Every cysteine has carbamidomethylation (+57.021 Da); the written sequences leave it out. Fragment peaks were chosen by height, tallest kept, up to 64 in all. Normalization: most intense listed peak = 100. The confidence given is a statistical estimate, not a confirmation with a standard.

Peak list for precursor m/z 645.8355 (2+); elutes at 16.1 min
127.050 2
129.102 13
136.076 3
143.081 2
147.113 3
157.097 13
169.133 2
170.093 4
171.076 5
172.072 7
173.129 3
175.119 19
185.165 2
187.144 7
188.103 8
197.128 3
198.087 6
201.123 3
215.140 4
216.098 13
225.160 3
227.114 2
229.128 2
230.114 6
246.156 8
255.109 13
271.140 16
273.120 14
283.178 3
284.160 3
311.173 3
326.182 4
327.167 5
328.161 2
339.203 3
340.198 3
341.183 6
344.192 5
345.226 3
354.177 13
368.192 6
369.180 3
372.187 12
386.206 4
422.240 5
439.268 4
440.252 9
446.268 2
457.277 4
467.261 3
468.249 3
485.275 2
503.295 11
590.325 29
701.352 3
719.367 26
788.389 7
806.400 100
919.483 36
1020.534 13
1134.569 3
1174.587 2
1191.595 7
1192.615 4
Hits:
* VGNTLSESGTVAR	0.99
Calculated mass: 1289.6575 Da | Error: -0.8 ppm | Explained intensity: 80% | Backbone bonds with an ion: 12 of 12 | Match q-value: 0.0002 | Precursor neutral mass: 1289.656 Da | Order taken from the database: none
Matched peaks:
127.050 2 ?
129.102 13 a2
136.076 3 ?
143.081 2 ?
147.113 3 ?
157.097 13 b2
169.133 2 ?
170.093 4 ?
171.076 5 ?
172.072 7 int(GN)
173.129 3 int(LS-28)
175.119 19 y1
185.165 2 ?
187.144 7 int(TL-28)
188.103 8 int(NT-28)
197.128 3 int(TL-18)
198.087 6 int(NT-18)
201.123 3 int(LS)
215.140 4 int(TL)
216.098 13 int(NT)
225.160 3 ?
227.114 2 ?
229.128 2 y2-17
230.114 6 ?
246.156 8 y2
255.109 13 int(GNT-18)
271.140 16 b3
273.120 14 int(GNT)
283.178 3 ?
284.160 3 ?
311.173 3 ?
326.182 4 ?
327.167 5 ?
328.161 2 ?
339.203 3 ?
340.198 3 ?
341.183 6 ?
344.192 5 a4
345.226 3 y3
354.177 13 b4-18
368.192 6 ?
369.180 3 ?
372.187 12 b4
386.206 4 int(GNTL)
422.240 5 ?
439.268 4 ?
440.252 9 ?
446.268 2 y4
457.277 4 a5
467.261 3 b5-18
468.249 3 b5-17
485.275 2 b5
503.295 11 y5
590.325 29 y6
701.352 3 b7
719.367 26 y7
788.389 7 ?
806.400 100 y8
919.483 36 y9
1020.534 13 y10
1134.569 3 y11
1174.587 2 ?
1191.595 7 y12
1192.615 4 ?

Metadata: The enzyme used for digestion was trypsin. Instrument: Q Exactive HF (fragmentation by HCD).